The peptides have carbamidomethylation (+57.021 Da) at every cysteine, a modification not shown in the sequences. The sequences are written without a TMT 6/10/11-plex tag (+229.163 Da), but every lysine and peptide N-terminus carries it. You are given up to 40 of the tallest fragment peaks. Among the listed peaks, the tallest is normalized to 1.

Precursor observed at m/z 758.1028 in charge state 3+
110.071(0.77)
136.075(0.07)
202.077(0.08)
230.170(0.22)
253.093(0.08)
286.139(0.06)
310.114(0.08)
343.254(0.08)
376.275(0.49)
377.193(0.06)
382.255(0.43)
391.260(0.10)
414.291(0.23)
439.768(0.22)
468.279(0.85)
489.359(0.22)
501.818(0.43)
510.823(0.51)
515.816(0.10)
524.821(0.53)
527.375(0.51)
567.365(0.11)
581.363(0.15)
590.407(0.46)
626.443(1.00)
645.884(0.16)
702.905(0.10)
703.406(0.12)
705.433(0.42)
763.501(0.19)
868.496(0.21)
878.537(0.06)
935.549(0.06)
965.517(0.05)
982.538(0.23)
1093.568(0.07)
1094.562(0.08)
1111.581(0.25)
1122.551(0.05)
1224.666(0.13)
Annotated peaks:
* 376.275 = y1 +K
* 489.359 = y2 +I
* 590.407 = y3 +T
* 705.433 = y4 +D
* 868.496 = y5 +Y
* 982.538 = y6 +N
* 1111.581 = y7 +E
* 1224.666 = y8 +I
* 343.254 = b1 +I
* 414.291 = b2 +A
* 527.375 = b3 +I
* 626.443 = b4 +V
* 763.501 = b5 +H
* 382.255 = b5++
* 878.537 = b6 +N(deam)
* 439.768 = b6++
* 935.549 = b7 +G
* 468.279 = b7++
* 524.821 = b8++ +I
* 581.363 = b9++ +I
* 645.884 = b10++ +E
* 702.905 = b11++ +N
* 1093.568 = y7-H2O
* 1094.562 = y7-NH3
* 515.816 = b8-H2O++
* 253.093 = internal HN(deam)
* 286.139 = internal N(deam)GI
* 310.114 = internal HN(deam)G
* 110.071 = imm. H
* 136.075 = imm. Y
* 230.170 = whole tag
* 703.406 = b11++ isotope
Ranking:
1. IAIVHN(deam)GIIENYDTIK (leaning, 65%)
2. IALVHN(deam)GIIENYDTIK (doubtful, 30%)
The sequence fits with Ile and with Leu.
Neutral mass: 2271.287 Da

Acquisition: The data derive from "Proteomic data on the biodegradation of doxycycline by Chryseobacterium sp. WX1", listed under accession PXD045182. Sample: Chryseobacterium sp. P567. Sample details: strain: WX1; material: cells; time: 24 h; medium: doxycycline degradation medium. The digestion used trypsin. MS2 spectra: HCD, acquired on Orbitrap Exploris 480.